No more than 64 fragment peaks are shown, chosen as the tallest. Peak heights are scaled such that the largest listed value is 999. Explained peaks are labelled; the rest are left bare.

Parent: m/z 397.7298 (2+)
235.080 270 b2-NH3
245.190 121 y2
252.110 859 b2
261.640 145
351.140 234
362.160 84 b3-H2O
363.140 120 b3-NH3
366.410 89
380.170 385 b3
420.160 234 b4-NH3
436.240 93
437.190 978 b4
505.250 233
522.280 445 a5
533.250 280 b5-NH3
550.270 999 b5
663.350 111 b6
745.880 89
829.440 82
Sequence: NHQGLLL [near certain]
Monoisotopic mass: 793.4446 Da | Cleavages seen: 5 of 6 | Source protein: Pyruvate carboxylase, mitochondrial (Pc, P52873) | Stretches of unproven order: N1-H2

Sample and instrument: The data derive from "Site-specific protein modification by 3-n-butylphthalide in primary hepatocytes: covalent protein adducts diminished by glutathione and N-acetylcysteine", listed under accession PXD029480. Sample organism: Rattus norvegicus. The protease here was trypsin. Spectra were acquired on Q Exactive HF-X.